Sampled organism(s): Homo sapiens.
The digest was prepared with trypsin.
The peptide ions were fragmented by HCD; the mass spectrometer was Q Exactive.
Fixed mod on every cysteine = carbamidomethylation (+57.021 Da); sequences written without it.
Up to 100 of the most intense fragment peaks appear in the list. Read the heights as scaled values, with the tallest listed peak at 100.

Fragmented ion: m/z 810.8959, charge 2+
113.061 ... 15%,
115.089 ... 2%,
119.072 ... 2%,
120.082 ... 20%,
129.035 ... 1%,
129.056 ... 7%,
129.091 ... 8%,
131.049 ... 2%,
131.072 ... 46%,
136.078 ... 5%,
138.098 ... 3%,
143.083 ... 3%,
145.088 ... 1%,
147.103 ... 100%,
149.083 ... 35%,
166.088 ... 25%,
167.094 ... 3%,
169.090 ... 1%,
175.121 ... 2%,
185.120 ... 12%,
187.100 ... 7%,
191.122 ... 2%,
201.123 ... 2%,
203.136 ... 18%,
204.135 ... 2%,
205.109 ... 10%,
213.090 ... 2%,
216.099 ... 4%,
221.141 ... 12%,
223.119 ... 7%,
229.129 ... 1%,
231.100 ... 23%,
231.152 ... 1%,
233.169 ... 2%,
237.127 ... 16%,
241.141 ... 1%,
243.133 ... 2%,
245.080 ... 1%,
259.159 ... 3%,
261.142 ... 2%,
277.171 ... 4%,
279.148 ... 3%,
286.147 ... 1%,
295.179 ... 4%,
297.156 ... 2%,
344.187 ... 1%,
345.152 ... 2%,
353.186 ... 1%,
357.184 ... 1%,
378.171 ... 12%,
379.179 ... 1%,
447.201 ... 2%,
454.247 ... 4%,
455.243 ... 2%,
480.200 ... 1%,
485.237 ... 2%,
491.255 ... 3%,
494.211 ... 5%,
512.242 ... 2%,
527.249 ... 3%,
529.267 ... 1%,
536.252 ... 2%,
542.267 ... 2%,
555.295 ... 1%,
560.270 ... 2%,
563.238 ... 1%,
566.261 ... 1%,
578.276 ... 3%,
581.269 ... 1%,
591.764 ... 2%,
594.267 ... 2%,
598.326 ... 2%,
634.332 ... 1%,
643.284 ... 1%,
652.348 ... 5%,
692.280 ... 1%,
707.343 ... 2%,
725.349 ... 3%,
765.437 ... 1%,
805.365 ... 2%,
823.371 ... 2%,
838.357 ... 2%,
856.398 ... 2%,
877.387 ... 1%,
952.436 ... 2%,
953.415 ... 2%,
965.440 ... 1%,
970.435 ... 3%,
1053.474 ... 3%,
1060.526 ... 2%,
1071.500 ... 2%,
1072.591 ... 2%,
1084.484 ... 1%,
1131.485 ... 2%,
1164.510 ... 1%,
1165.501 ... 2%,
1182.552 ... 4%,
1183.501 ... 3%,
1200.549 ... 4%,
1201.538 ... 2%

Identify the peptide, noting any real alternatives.
TEFLSFMNTELAAF
Confidence: high, 99%

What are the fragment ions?
120.082	imm(F)
166.088	y1
167.094	y1 isotope
213.090	b2-H2O
231.100	b2
237.127	y2
344.187	int(TEL)
378.171	b3
491.255	b4
494.211	int(FMNT)
560.270	b5-H2O
707.343	b6-H2O
725.349	b6
856.398	b7
952.436	b8-H2O
953.415	b8-NH3
970.435	b8
1053.474	b9-H2O
1071.500	b9
1183.501	b10-NH3
1200.549	b10